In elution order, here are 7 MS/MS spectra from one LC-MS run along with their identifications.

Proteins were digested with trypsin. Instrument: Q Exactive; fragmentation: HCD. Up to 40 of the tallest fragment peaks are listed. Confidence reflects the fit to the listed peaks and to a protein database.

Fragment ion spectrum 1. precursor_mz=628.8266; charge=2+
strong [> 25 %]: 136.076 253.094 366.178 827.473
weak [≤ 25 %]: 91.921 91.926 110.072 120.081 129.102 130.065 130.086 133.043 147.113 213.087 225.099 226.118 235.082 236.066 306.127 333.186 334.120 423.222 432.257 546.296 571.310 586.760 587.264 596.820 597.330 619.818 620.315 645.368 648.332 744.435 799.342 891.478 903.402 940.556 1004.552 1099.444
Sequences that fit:
* DHLM(+15.99)VVNLSGR (prob. 99%)
Mods: oxidation on M4
Theoretical neutral mass: 1255.6343 Da
Bond coverage: 7 of 10
Residues the ladder does not order: L8-R11
Identified fragments: immonium H at 110.072, a2 at 225.099, b2-H2O at 235.082, b2 at 253.094, b3 at 366.178, y4 at 432.257, y5 at 546.296, y10 2+ at 571.310, precursor-H2O 2+ at 619.818, precursor-NH3 2+ at 620.315, y6 at 645.368, y7 at 744.435, y8-CH4SO at 827.473, y8 at 891.478, y9-CH4SO at 940.556, y9 at 1004.552

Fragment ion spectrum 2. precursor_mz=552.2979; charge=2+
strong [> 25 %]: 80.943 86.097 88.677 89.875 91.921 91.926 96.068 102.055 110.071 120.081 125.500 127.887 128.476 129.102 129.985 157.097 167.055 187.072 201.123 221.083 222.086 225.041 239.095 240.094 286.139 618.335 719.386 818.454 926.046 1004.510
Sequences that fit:
* VGEVTC(+57.02)LLGR (prob. 95%)
Mods: carbamidomethylation on C6
Theoretical neutral mass: 1102.5805 Da
Bond coverage: 5 of 9
Residues the ladder does not order: C6-R10
Identified fragments: immonium L/I at 86.097, immonium E at 102.055, a2 at 129.102, b2 at 157.097, b3 at 286.139, y5 at 618.335, y6 at 719.386, y7 at 818.454, y9 at 1004.510

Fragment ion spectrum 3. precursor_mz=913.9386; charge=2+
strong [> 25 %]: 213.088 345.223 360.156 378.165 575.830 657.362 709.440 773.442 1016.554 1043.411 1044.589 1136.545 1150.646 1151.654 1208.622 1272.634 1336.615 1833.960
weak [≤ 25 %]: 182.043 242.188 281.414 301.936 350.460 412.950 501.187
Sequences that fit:
* ETFIAESEM(+15.99)PALM(+15.99)GLR (prob. 90%)
Mods: oxidation on M9 and oxidation on M13
Theoretical neutral mass: 1825.8590 Da
Bond coverage: 5 of 15
Residues the ladder does not order: E1-F3, A5-E6, S7-M9, P10-M13, G14-R16
Identified fragments: b2-H2O at 213.088, y3 at 345.223, b3-H2O at 360.156, b3 at 378.165, y7 at 773.442, y10 at 1136.545, y12 at 1336.615

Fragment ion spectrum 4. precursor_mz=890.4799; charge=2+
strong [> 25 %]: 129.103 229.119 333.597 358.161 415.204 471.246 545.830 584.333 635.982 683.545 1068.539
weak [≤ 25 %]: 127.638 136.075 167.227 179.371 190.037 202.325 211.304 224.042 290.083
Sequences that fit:
* IDELIKPVFDAYTQK (prob. 90%)
Mods: none
Theoretical neutral mass: 1778.9455 Da
Bond coverage: 5 of 14
Residues the ladder does not order: I1-D2, P7-K15
Identified fragments: y1-H2O at 129.103, immonium Y at 136.075, b2 at 229.119, b3 at 358.161, b4 at 471.246, b5 at 584.333, y9 at 1068.539

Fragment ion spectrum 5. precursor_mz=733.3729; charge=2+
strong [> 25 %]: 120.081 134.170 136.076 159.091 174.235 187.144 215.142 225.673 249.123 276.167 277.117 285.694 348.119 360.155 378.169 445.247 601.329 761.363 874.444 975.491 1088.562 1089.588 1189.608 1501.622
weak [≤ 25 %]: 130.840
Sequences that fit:
* FETLTLC(+57.02)PIDTR (prob. 99%)
Mods: carbamidomethylation on C7
Theoretical neutral mass: 1464.7283 Da
Bond coverage: 7 of 11
Residues the ladder does not order: F1-E2, P8-D10, T11-R12
Identified fragments: immonium F at 120.081, a2 at 249.123, y2 at 276.167, b2 at 277.117, b3-H2O at 360.155, b3 at 378.169, y5 at 601.329, y6 at 761.363, y7 at 874.444, y8 at 975.491, y9 at 1088.562, y10 at 1189.608

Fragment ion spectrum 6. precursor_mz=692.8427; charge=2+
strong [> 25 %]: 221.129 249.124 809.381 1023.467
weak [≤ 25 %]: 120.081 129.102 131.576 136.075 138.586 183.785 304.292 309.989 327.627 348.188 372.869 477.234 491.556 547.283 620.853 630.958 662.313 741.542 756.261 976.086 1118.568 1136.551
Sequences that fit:
* TFIDVFDAQSNK (prob. 99%)
Mods: none
Theoretical neutral mass: 1383.6670 Da
Bond coverage: 7 of 11
Residues the ladder does not order: T1-F2, A8-Q9, S10-K12
Identified fragments: immonium F at 120.081, y1-H2O at 129.102, a2 at 221.129, b2 at 249.124, y3 at 348.188, b4 at 477.234, y5 at 547.283, y6 at 662.313, y7 at 809.381, y9 at 1023.467, y10 at 1136.551

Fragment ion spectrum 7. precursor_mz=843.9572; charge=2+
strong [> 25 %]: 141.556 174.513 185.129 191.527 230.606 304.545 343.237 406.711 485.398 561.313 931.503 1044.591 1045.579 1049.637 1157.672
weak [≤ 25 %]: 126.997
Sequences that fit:
* IAESEIIEQLPAAFR (prob. 90%)
Mods: none
Theoretical neutral mass: 1685.8988 Da
Bond coverage: 5 of 14
Residues the ladder does not order: I1-A2, E3-E5, E8-L10, P11-R15
Identified fragments: b2 at 185.129, y5 at 561.313, y8 at 931.503, y9 at 1044.591, y10 at 1157.672